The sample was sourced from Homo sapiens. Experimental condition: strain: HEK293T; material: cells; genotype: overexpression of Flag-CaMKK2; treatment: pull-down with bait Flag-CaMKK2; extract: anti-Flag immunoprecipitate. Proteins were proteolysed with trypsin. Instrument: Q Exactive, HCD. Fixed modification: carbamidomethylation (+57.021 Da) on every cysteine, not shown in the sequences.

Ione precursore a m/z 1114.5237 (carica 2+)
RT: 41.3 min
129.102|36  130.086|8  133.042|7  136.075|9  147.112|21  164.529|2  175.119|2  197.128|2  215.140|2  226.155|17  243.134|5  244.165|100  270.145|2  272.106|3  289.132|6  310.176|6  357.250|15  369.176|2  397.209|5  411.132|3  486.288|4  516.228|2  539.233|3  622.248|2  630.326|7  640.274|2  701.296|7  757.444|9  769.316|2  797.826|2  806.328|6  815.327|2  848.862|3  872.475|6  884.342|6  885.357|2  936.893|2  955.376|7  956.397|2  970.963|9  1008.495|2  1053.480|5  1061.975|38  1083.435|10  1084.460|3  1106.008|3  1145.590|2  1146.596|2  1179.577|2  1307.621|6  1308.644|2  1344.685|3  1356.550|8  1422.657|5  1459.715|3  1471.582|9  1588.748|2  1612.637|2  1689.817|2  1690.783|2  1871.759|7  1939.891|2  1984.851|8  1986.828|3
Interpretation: unidentified